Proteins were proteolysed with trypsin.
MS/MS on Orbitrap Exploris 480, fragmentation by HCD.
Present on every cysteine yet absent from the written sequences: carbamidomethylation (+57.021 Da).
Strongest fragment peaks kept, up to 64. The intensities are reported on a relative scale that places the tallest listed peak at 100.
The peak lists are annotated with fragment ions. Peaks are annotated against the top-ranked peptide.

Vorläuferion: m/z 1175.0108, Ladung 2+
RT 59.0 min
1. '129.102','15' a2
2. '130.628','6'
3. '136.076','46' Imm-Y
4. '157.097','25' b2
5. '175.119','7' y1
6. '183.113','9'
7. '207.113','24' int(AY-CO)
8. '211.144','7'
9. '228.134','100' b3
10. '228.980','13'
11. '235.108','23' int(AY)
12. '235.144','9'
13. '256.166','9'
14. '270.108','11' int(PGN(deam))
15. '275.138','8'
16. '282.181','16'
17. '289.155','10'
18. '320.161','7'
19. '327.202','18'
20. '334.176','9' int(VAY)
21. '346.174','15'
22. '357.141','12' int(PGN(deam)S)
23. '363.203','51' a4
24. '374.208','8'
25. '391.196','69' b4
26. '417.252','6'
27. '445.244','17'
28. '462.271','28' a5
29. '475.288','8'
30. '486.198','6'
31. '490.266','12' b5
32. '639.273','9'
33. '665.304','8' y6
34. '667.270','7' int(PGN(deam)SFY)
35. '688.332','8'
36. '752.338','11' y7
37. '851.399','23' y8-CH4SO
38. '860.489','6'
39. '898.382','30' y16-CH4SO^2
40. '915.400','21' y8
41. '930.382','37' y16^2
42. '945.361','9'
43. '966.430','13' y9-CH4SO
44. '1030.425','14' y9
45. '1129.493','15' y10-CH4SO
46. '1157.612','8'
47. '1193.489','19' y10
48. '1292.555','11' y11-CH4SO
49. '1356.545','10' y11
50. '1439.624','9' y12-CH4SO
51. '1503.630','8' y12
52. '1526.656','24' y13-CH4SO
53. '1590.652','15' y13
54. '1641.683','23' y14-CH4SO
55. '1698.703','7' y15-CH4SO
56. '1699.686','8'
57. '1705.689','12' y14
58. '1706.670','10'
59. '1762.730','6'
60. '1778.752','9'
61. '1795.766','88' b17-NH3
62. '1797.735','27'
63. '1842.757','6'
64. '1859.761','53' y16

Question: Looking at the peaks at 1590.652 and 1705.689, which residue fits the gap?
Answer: The difference is 115.037, which corresponds to asparagine (N) with deamidation, residue mass 115.027.

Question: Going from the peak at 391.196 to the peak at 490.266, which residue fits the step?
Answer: The difference is 99.070, which corresponds to valine (V), residue mass 99.068.

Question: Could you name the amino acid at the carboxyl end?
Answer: Arginine, R.

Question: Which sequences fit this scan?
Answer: GVAYVPGN(deam)SFYYDYSGANTM(ox)R - 0.99

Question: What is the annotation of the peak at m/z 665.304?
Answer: m/z 665.304 is identified as y6, representing the last 6 residues (GANTMR), charge 1+.